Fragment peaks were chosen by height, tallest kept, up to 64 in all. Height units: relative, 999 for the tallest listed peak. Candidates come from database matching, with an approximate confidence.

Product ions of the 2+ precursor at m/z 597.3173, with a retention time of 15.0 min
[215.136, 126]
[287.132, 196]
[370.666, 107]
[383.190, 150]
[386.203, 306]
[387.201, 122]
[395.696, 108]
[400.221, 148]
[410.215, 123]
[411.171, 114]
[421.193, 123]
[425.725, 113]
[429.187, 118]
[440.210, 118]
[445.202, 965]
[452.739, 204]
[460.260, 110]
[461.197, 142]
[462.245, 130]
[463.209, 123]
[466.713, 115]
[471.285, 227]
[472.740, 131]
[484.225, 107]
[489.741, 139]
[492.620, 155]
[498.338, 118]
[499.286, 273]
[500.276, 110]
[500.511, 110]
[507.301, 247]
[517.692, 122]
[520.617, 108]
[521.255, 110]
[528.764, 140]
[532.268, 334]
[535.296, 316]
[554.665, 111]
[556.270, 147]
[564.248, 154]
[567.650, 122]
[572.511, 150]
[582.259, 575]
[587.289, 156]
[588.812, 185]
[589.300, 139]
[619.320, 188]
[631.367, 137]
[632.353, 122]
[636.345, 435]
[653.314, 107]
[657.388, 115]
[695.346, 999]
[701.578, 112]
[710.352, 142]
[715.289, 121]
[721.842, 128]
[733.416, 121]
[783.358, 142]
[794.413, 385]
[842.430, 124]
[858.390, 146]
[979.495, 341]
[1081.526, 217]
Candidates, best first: not identified

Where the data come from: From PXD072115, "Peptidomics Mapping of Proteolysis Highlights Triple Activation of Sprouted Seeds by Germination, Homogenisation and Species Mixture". Tandem mass spectra were obtained on timsTOF Pro.